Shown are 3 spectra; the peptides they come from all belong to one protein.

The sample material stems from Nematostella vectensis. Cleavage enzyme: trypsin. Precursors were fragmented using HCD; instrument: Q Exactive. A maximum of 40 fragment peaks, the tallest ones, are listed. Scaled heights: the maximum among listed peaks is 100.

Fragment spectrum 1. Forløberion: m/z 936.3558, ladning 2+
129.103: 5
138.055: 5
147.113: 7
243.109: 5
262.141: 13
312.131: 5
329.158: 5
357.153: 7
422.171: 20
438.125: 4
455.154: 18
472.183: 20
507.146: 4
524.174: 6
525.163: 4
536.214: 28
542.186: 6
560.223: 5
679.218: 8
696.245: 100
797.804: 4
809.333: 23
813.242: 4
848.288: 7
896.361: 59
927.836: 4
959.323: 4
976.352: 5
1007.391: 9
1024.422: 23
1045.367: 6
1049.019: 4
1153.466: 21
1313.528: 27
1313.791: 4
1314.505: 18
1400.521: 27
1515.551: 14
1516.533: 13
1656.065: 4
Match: AGNNDSC(+57.02)EQSIC(+57.02)NC(+57.02)DK 0.99
Peak assignments: 129.103 [y_1-H2O] | 147.113 [y_1] | 243.109 [b_3] | 262.141 [y_2] | 329.158 [a_4] | 357.153 [b_4] | 422.171 [y_3] | 455.154 [b_5-NH3] | 472.183 [b_5] | 536.214 [y_4] | 542.186 [b_6-NH3] | 679.218 [y_5-NH3] | 696.245 [y_5] | 809.333 [y_6] | 848.288 [b_8] | 896.361 [y_7] | 927.836 [parent-NH3++] | 959.323 [b_9-NH3] | 976.352 [b_9] | 1007.391 [y_8-NH3] | 1024.422 [y_8] | 1045.367 [b_10-H2O] | 1153.466 [y_9] | 1400.521 [y_11] | 1515.551 [y_12]

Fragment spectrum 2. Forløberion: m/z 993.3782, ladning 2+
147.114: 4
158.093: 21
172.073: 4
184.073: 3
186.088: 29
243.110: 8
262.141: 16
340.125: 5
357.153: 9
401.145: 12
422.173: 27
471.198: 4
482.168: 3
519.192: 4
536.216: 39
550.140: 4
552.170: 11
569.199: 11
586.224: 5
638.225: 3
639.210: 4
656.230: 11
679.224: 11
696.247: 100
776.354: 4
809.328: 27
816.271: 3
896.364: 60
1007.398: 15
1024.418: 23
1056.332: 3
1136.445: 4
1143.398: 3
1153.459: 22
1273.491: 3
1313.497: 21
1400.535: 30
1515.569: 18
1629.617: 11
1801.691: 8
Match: NAGNNDSC(+57.02)EQSIC(+57.02)NC(+57.02)DK 0.99
Peak assignments: 147.114 [y_1] | 158.093 [a_2] | 172.073 [internal GN] | 186.088 [b_2] | 243.110 [b_3] | 262.141 [y_2] | 340.125 [b_4-NH3] | 357.153 [b_4] | 401.145 [internal GNND] | 422.173 [y_3] | 471.198 [b_5] | 519.192 [y_4-NH3] | 536.216 [y_4] | 550.140 [internal C(+57.02)NC(+57.02)D] | 569.199 [b_6-NH3] | 586.224 [b_6] | 656.230 [b_7-NH3] | 679.224 [y_5-NH3] | 696.247 [y_5] | 809.328 [y_6] | 896.364 [y_7] | 1007.398 [y_8-NH3] | 1024.418 [y_8] | 1136.445 [y_9-NH3] | 1153.459 [y_9] | 1273.491 [b_12-NH3] | 1313.497 [y_10] | 1400.535 [y_11] | 1515.569 [y_12]

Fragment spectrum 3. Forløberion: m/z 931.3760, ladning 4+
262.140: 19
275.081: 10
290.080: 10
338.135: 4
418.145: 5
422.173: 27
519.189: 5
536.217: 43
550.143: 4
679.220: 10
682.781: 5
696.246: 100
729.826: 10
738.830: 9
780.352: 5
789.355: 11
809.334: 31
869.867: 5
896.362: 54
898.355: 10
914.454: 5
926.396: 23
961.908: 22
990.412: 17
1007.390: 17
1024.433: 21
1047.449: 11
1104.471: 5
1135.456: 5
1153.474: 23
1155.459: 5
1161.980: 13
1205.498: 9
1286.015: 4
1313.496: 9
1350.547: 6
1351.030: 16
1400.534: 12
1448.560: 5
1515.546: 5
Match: SYSVSDRHPSC(+57.02)SITC(+57.02)NAGNNDSC(+57.02)EQSIC(+57.02)NC(+57.02)DK 0.99
Peak assignments: 262.140 [y_2] | 275.081 [internal C(+57.02)N] | 290.080 [internal C(+57.02)E] | 338.135 [b_3] | 422.173 [y_3] | 519.189 [y_4-NH3] | 536.217 [y_4] | 550.143 [internal C(+57.02)NC(+57.02)D] | 679.220 [y_5-NH3] | 696.246 [y_5] | 729.826 [b_13-H2O++] | 738.830 [b_13++] | 780.352 [b_14-H2O++] | 789.355 [b_14++] | 809.334 [y_6] | 896.362 [y_7] | 926.396 [b_16++] | 961.908 [b_17++] | 990.412 [b_18++] | 1007.390 [y_8-NH3] | 1024.433 [y_8] | 1047.449 [b_19++] | 1104.471 [b_20++] | 1135.456 [y_9-H2O] | 1153.474 [y_9] | 1161.980 [b_21++] | 1205.498 [b_22++] | 1313.496 [y_10] | 1400.534 [y_11] | 1448.560 [b_26-H2O++] | 1515.546 [y_12]

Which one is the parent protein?
Phospholipase A2-like central domain-containing protein (NEMVEDRAFT_v1g29089, A7RYD8).

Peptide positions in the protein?
SYSVSDRHPSCSITCNAGNNDSCEQSICNCDK (61-92), NAGNNDSCEQSICNCDK (76-92), AGNNDSCEQSICNCDK (77-92).

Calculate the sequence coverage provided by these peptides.
Residue count: 32 covered of 107 total (30%).